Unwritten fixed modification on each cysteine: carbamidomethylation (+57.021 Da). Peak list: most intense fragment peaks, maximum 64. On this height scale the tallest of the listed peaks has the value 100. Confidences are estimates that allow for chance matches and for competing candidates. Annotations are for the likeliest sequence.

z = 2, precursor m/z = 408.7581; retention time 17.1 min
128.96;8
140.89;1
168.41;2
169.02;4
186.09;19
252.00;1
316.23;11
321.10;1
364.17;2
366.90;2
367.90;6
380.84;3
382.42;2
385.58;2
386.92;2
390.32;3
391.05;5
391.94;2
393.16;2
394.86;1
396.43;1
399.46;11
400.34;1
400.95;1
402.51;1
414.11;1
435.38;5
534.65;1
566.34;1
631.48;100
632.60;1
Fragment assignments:
435.38 → y(3) +FIR
631.48 → y(5) +PV
316.23 → y(5)++
186.09 → b(2) +GK
382.42 → b(4) +PV
169.02 → b(2)-NH3
399.46 → prec-H2O++
632.60 → y(5) M+1
First choice: GKPVFIR
Confidence: 60%
Neutral mass: 815.502 Da

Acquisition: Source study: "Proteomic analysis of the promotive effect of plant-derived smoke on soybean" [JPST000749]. Recorded for this sample: organism: Glycine max (soybean). The sample was digested using trypsin. Instrument used: LTQ Orbitrap. The fragment scans are low resolution (about ±0.5 m/z).